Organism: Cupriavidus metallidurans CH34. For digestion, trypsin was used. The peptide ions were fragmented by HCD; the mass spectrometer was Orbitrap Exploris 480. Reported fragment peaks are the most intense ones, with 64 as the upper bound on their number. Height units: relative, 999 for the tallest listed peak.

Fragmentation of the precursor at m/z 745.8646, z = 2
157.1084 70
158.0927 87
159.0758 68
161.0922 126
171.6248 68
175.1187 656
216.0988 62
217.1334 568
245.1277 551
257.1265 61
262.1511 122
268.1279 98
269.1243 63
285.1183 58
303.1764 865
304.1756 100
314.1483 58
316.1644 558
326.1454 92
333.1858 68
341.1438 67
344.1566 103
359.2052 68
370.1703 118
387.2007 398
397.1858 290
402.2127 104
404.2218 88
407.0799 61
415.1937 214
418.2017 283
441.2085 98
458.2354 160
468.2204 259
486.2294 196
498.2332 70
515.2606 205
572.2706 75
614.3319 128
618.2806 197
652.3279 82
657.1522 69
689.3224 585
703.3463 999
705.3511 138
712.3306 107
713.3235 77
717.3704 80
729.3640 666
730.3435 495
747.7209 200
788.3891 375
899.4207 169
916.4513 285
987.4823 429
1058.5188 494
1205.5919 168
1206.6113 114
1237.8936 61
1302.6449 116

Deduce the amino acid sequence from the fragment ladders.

The precursor at m/z 745.8646 with charge 2+ has a neutral mass of 1489.715 Da.

y ladder (C-terminus first), start = water + proton (19.018):
y1 175.1187: +156.1009 = R
y? 303.1764: +128.0577 = possibly Q, or A + G (order not shown)
y? 418.2017: +115.0253 = perhaps D
y? 618.2806: +200.0789 = possibly A + E (order not shown)
y? 689.3224: +71.0418 = A
y? 788.3891: +99.0667 = V
y? 916.4513: +128.0622 = Q
y? 987.4823: +71.0310 = A
y? 1058.5188: +71.0365 = A
y? 1205.5919: +147.0731 = F
y? 1302.6449: +97.0530 = P
Difference between MH+ and the last y ion: 188.08 = possibly G + M, or S + T (order not shown)

Putting the steps together: (188.08 Da)PFAAQVA(200.0789 Da)(115.0253 Da)(128.0577 Da)R. This is not a full sequence.

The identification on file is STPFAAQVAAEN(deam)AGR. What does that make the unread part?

188.08 Da is ST, whose residues add up to 188.080.
200.0789 Da is AE, whose residues add up to 200.080.
115.0253 Da is N(deam), whose residues add up to 115.027.
128.0577 Da is AG, whose residues add up to 128.059.
Total: 1489.716 Da calculated, 1489.715 Da from the precursor.

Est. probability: 99%
Annotation: y1-H2O = 157.1084, y1-NH3 = 158.0927, a2 = 161.0922, y1 = 175.1187, internal PF-CO = 217.1334, internal PF = 245.1277, b3-H2O = 268.1279, y3 = 303.1764, internal PFA = 316.1644, internal PFAA = 387.2007, b4-H2O = 415.1937, y4 = 418.2017, b5-H2O = 486.2294, internal PFAAQ = 515.2606, internal PFAAQV = 614.3319, y6 = 618.2806, y7 = 689.3224, b7 = 703.3463, y8 = 788.3891, y9-NH3 = 899.4207, y9 = 916.4513, y10 = 987.4823, y11 = 1058.5188, y12 = 1205.5919, y13 = 1302.6449